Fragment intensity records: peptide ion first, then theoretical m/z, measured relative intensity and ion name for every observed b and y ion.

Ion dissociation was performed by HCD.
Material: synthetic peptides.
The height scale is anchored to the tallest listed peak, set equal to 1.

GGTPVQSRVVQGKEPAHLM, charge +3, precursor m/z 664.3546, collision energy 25
150.058: 0.04 (y1+)
216.098: 0.22 (b3+)
263.142: 0.19 (y2+)
313.151: 0.02 (b4+)
400.201: 0.04 (y3+)
412.219: 0.04 (b5+)
441.729: 0.09 (y8++)
441.743: 0.09 (b9++)
491.277: 0.06 (b10++)
505.758: 0.03 (y9++)
555.292: 0.07 (y10++)
555.307: 0.07 (b11++)
568.291: 0.13 (y5+)
697.334: 0.06 (y6+)
712.386: 0.12 (b14++)
726.393: 0.19 (y13++)
790.422: 0.28 (y14++)
796.431: 0.08 (b16++)
839.956: 0.19 (y15++)
864.961: 0.51 (b17++)
882.450: 0.15 (y8+)
888.483: 1.00 (y16++)
981.548: 0.04 (b10+)
1010.509: 0.08 (y9+)
1109.577: 0.07 (y10+)

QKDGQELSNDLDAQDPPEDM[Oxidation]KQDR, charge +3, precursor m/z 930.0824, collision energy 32
175.119: 0.06 (y1+)
257.161: 0.01 (b2+)
290.146: 0.01 (y2+)
347.171: 0.02 (y5++)
372.188: 0.01 (b3+)
404.685: 0.01 (y6++)
418.204: 0.02 (y3+)
429.209: 0.01 (b4+)
469.206: 0.01 (y7++)
517.732: 0.13 (y8++)
546.299: 0.02 (y4+)
558.252: 0.03 (b10++)
566.259: 1.00 (y9++)
623.772: 0.02 (y10++)
672.307: 0.02 (b12++)
693.335: 0.05 (y5+)
707.826: 0.01 (b13++)
723.320: 0.02 (y12++)
771.855: 0.01 (b14++)
780.833: 0.01 (y13++)
799.394: 0.02 (b7+)
808.362: 0.03 (y6+)
829.369: 0.01 (b15++)
837.375: 0.01 (y14++)
886.427: 0.01 (b8+)
894.889: 0.01 (y15++)
937.404: 0.03 (y7+)
951.910: 0.01 (y16++)
995.426: 0.01 (y17++)
1000.469: 0.01 (b9+)
1034.457: 0.10 (y8+)
1051.968: 0.01 (y18++)
1115.496: 0.03 (b10+)
1116.490: 0.01 (y19++)
1131.510: 0.28 (y9+)
1209.030: 0.01 (y21++)
1228.580: 0.01 (b11+)
1246.537: 0.04 (y10+)
1266.543: 0.01 (y22++)
1343.607: 0.02 (b12+)
1374.595: 0.01 (y11+)
1414.645: 0.01 (b13+)
1445.633: 0.01 (y12+)
1542.703: 0.01 (b14+)
1560.659: 0.01 (y13+)
1657.730: 0.03 (b15+)

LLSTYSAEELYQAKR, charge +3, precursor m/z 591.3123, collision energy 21
175.119: 0.01 (y1+)
227.175: 0.15 (b2+)
314.207: 0.02 (b3+)
374.251: 0.01 (y3+)
415.255: 0.01 (b4+)
502.310: 0.01 (y4+)
554.293: 0.01 (y9++)
597.809: 0.04 (y10++)
665.373: 0.01 (y5+)
679.341: 0.07 (y11++)
729.865: 0.07 (y12++)
773.381: 1.00 (y13++)
829.923: 0.09 (y14++)
907.500: 0.01 (y7+)
1107.579: 0.01 (y9+)

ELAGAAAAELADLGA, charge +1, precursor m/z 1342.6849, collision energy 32
147.076: 0.04 (y2+)
243.134: 0.14 (b2+)
314.171: 0.43 (b3+)
371.193: 0.16 (b4+)
442.230: 0.41 (b5+)
513.267: 0.70 (b6+)
584.304: 1.00 (b7+)
655.341: 0.74 (b8+)
784.384: 0.61 (b9+)
897.468: 0.16 (b10+)
968.505: 0.06 (b11+)

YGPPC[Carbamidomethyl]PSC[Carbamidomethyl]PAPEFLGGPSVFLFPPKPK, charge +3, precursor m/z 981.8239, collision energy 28
147.113: 0.02 (y1+)
221.092: 0.04 (b2+)
244.166: 0.16 (y2+)
318.145: 0.06 (b3+)
372.261: 0.02 (y3+)
415.198: 0.04 (b4+)
469.313: 0.07 (y4+)
566.366: 1.00 (y5+)
575.228: 0.41 (b5+)
628.874: 0.19 (y11++)
657.384: 0.13 (y12++)
685.895: 0.12 (y13++)
713.434: 0.23 (y6+)
742.437: 0.07 (y14++)
759.313: 0.02 (b7+)
815.971: 0.05 (y15++)
826.519: 0.13 (y7+)
919.344: 0.21 (b8+)
929.019: 0.18 (y17++)
973.587: 0.30 (y8+)
1013.064: 0.09 (y19++)
1072.655: 0.06 (y9+)
1087.434: 0.27 (b10+)
1159.687: 0.03 (y10+)
1185.122: 0.12 (y22++)
1256.740: 0.17 (y11+)
1265.137: 0.03 (y23++)
1313.529: 0.06 (b12+)
1313.762: 0.11 (y12+)
1370.783: 0.34 (y13+)
1460.597: 0.06 (b13+)
1483.867: 0.05 (y14+)
1573.681: 0.05 (b14+)
1687.724: 0.03 (b16+)

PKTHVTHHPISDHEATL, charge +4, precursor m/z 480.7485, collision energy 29
132.102: 0.62 (y1+)
226.155: 0.43 (b2+)
232.634: 0.15 (b4++)
233.150: 0.70 (y2+)
282.169: 0.20 (b5++)
313.503: 0.11 (b8+++)
327.203: 0.05 (b3+)
383.549: 0.13 (b10+++)
401.222: 0.16 (b7++)
450.902: 0.07 (b12+++)
464.262: 0.11 (b4+)
469.751: 1.00 (b8++)
486.244: 0.08 (y13+++)
491.746: 0.22 (y9++)
496.588: 0.76 (b13+++)
539.602: 0.94 (b14+++)
563.281: 0.83 (b15+++)
596.964: 0.18 (b16+++)
675.849: 0.60 (b12++)
679.328: 0.22 (y12++)
744.379: 0.27 (b13++)
772.347: 0.23 (y7+)
801.437: 0.29 (b7+)
938.495: 0.09 (b8+)
982.484: 0.12 (y9+)

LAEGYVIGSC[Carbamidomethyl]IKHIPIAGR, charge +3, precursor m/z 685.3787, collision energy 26
175.119: 0.08 (y1+)
185.128: 0.68 (b2+)
257.161: 0.04 (y5++)
303.178: 0.04 (y3+)
314.171: 0.17 (b3+)
371.193: 0.16 (b4+)
382.232: 0.03 (y7++)
446.280: 0.03 (y8++)
513.314: 0.77 (y5+)
534.256: 0.12 (b5+)
582.837: 0.05 (y10++)
633.324: 0.17 (b6+)
646.339: 0.03 (b12++)
654.864: 0.75 (y12++)
711.406: 0.91 (y13++)
714.869: 0.12 (b13++)
746.408: 0.06 (b7+)
760.940: 1.00 (y14++)
763.457: 0.11 (y7+)
771.411: 0.24 (b14++)
803.430: 0.06 (b8+)
842.472: 0.34 (y15++)
870.983: 0.73 (y16++)
890.462: 0.06 (b9+)
935.504: 0.79 (y17++)
971.022: 0.27 (y18++)

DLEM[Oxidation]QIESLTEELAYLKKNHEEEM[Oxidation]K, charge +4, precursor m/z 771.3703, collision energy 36
147.113: 0.24 (y1+)
229.118: 1.00 (b2+)
294.148: 0.28 (y2+)
341.142: 0.04 (y5++)
354.162: 0.10 (y8+++)
358.161: 0.51 (b3+)
423.191: 0.15 (y3+)
488.910: 0.03 (y11+++)
505.196: 0.16 (b4+)
512.589: 0.07 (y12+++)
530.740: 0.07 (y8++)
550.284: 0.06 (y13+++)
552.233: 0.12 (y4+)
593.298: 0.05 (y14+++)
594.788: 0.13 (y9++)
633.255: 0.14 (b5+)
636.312: 0.03 (y15+++)
651.330: 0.12 (y10++)
669.995: 0.13 (y16+++)
681.276: 0.05 (y5+)
707.689: 0.03 (y17+++)
732.861: 0.25 (y11++)
736.700: 0.08 (y18+++)
746.339: 0.12 (b6+)
768.380: 0.51 (y12++)
779.714: 0.05 (y19+++)
818.335: 0.11 (y6+)
824.922: 0.22 (y13++)
860.095: 0.04 (y21+++)
875.382: 0.05 (b7+)
889.443: 0.29 (y14++)
932.378: 0.09 (y7+)
953.964: 0.25 (y15++)
1004.488: 0.40 (y16++)
1060.473: 0.10 (y8+)
1061.030: 0.09 (y17++)
1104.546: 0.22 (y18++)
1169.068: 0.24 (y19++)
1188.568: 0.06 (y9+)
1225.610: 0.09 (y20++)

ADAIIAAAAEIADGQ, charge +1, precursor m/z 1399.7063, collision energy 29
147.076: 0.01 (y1+)
187.071: 0.01 (b2+)
204.098: 0.02 (y2+)
258.108: 0.09 (b3+)
319.125: 0.04 (y3+)
371.193: 0.28 (b4+)
390.162: 0.09 (y4+)
484.277: 0.28 (b5+)
503.246: 0.10 (y5+)
555.314: 0.51 (b6+)
626.351: 0.78 (b7+)
632.289: 0.06 (y6+)
697.388: 1.00 (b8+)
703.326: 0.07 (y7+)
768.425: 0.88 (b9+)
774.363: 0.07 (y8+)
845.400: 0.07 (y9+)
897.468: 0.92 (b10+)
916.437: 0.04 (y10+)
1010.552: 0.20 (b11+)
1029.521: 0.02 (y11+)
1081.589: 0.05 (b12+)

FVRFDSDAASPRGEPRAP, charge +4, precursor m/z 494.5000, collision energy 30
116.071: 0.10 (y1+)
247.144: 0.06 (b2+)
333.174: 0.05 (b5++)
403.245: 0.05 (b3+)
434.203: 0.12 (b7++)
483.759: 0.62 (y9++)
519.278: 1.00 (y10++)
554.797: 0.85 (y11++)
576.952: 0.54 (y16+++)
609.975: 0.60 (y17+++)
612.310: 0.42 (y12++)
655.826: 0.20 (y13++)
665.341: 0.22 (b5+)
675.333: 0.10 (b12++)
752.373: 0.10 (b6+)
867.400: 0.31 (b7+)
938.437: 0.06 (b8+)